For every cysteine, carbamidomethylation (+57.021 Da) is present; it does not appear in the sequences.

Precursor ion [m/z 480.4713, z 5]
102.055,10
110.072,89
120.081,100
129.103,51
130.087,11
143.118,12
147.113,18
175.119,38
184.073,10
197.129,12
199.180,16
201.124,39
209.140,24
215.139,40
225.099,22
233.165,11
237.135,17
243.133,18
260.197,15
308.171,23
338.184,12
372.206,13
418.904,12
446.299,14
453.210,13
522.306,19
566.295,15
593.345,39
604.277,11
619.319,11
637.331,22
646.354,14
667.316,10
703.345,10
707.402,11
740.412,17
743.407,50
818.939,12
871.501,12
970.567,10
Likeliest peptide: IEIGIHVPDVAHFVKPGSLVDR [90%]
Modified residues: none; Chemical formula: C110H176N30O30; Mass error: +1.4 ppm; Explained intensity: 60%; Bond coverage: 8 of 21; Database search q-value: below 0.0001; Protein's organism: Neurospora crassa; Neutral mass: 2397.320 Da; Stretches of unproven order: I1-E2, I3-V7, P8-A11, H12-F13, G17-D21
Matched peaks:
mz,ion
102.055,imm E
110.072,imm H
120.081,imm F
175.119,y1
197.129,int VP
201.124,int SL
209.140,int HV-CO
215.139,a2
237.135,int HV
243.133,b2
308.171,int GIH
372.206,y7^2+
418.904,y11^3+
646.354,y6
667.316,int PDVAHF
743.407,y7
818.939,y15^2+
871.501,y8
970.567,y9

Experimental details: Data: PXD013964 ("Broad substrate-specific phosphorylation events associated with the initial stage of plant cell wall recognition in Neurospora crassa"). Sample: Neurospora crassa. Experimental condition: strain: FGSC 2489; genotype: wild type; medium: Vogel's salts, pre-grown on 2% sucrose; treatment: D-galacturonic acid + L-rhamnose; dose: 1 mM each; time: 2 minute. Protein digestion was performed with trypsin. MS instrument: Q Exactive.